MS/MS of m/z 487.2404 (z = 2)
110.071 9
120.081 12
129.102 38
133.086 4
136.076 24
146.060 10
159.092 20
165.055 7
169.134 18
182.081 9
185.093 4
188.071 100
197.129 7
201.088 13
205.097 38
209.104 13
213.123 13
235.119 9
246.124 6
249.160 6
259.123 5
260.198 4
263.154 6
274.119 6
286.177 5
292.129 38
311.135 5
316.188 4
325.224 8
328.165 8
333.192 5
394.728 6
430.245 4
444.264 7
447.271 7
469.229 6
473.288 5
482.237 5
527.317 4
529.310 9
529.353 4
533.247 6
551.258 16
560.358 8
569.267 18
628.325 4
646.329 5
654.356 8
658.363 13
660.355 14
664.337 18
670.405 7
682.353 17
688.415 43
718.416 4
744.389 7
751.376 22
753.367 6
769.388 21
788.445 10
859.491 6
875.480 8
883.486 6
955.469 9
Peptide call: HAATTSLSW
Certainty: 0.99
Chemical formula: C43H64N12O14
Error: -0.3 ppm
Matched intensity: 32%
Backbone bonds with an ion: 5 of 8
Protein: Hypoxia-inducible factor 1-alpha (HIF1A, Q16665)
Position in protein: 744-752
Species: Homo sapiens
Neutral mass: 972.466 Da
Peak assignments:
110.071 9 [imm(H)]
120.081 12 [?]
129.102 38 [?]
133.086 4 [?]
136.076 24 [?]
146.060 10 [?]
159.092 20 [imm(W)]
165.055 7 [?]
169.134 18 [?]
182.081 9 [?]
185.093 4 [?]
188.071 100 [?]
197.129 7 [?]
201.088 13 [?]
205.097 38 [y1]
209.104 13 [b2]
213.123 13 [?]
235.119 9 [?]
246.124 6 [?]
249.160 6 [?]
259.123 5 [?]
260.198 4 [?]
263.154 6 [?]
274.119 6 [y2-H2O]
286.177 5 [?]
292.129 38 [y2]
311.135 5 [?]
316.188 4 [?]
325.224 8 [?]
328.165 8 [?]
333.192 5 [?]
394.728 6 [?]
430.245 4 [?]
444.264 7 [?]
447.271 7 [?]
469.229 6 [?]
473.288 5 [?]
482.237 5 [b5]
527.317 4 [?]
529.310 9 [?]
529.353 4 [?]
533.247 6 [?]
551.258 16 [b6-H2O]
560.358 8 [?]
569.267 18 [b6]
628.325 4 [?]
646.329 5 [?]
654.356 8 [a7]
658.363 13 [?]
660.355 14 [?]
664.337 18 [b7-H2O]
670.405 7 [?]
682.353 17 [b7]
688.415 43 [?]
718.416 4 [?]
744.389 7 [?]
751.376 22 [b8-H2O]
753.367 6 [?]
769.388 21 [b8]
788.445 10 [?]
859.491 6 [?]
875.480 8 [?]
883.486 6 [?]
955.469 9 [?]

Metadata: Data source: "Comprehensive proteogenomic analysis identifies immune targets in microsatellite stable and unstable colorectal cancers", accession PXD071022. Sample origin: Homo sapiens. Conditions of this sample: material: primary tumor tissue (colon); clinical group: colorectal adenocarcinoma; extract: HLA class I peptides (W6/32 immunoprecipitation). Protease treatment was omitted before the peptides were measured. Spectrometer: Orbitrap Ascend.